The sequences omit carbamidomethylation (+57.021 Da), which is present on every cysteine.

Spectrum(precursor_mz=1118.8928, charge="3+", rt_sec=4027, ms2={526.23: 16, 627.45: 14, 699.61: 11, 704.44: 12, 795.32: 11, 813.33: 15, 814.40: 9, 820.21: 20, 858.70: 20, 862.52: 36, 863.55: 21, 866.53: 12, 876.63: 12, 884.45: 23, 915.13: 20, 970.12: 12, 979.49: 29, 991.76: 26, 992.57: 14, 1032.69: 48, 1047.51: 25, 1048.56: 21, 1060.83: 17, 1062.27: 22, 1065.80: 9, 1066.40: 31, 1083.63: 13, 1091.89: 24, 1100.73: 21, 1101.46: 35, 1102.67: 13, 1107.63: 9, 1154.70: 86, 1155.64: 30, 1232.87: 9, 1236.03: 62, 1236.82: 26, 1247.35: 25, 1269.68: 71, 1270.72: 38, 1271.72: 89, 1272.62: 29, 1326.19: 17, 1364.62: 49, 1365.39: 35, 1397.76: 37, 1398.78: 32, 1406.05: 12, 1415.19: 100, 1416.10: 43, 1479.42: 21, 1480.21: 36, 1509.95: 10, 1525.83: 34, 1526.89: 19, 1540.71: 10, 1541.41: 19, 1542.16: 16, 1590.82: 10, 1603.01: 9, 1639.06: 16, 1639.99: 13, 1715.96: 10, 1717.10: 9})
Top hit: ASTHETWAYGKEQILLQ[+0.9840]KDYESASLTEVR, probability 0.35; alternatively ASTHETWAYGKEQ[+0.9840]ILLQKDYESASLTEVR, probability 0.35; alternatively another sequence or form, probability 0.30
Too few site-determining ions to place the modification firmly.
Fragment annotation (best match): b5 at 526.23, b6 at 627.45, y12²⁺ at 699.61, y6 at 704.44, b7-H2O at 795.32, b7 at 813.33, b7+i at 814.40, b15²⁺ at 858.70, y8 at 862.52, y8+i at 863.55, b8-H2O at 866.53, b8 at 884.45, b16²⁺ at 915.13, b17²⁺ at 979.49, y26³⁺ at 1032.69, b9 at 1047.51, b9+i at 1048.56, y18²⁺ at 1062.27, y27³⁺ at 1066.40, b19²⁺ at 1101.46, y10 or y20²⁺ at 1154.70, y21²⁺ at 1236.03, b21²⁺ at 1247.35, y11 at 1269.68, y11+i at 1270.72, y22²⁺ at 1271.72, b23²⁺ at 1326.19, y23²⁺ at 1364.62, y12 at 1397.76, y12+i at 1398.78, y24²⁺ at 1415.19, y25²⁺ at 1480.21, b27²⁺ at 1541.41, b28²⁺ at 1590.82, b15 at 1715.96, b15+i at 1717.10

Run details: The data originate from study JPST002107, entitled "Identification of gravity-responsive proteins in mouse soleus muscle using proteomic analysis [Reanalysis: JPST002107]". Sample source (organism): Mus musculus. The protease used was trypsin. Instrument = LTQ Orbitrap Elite; fragmentation = CID. Expect fragment mass errors of up to 0.5 m/z.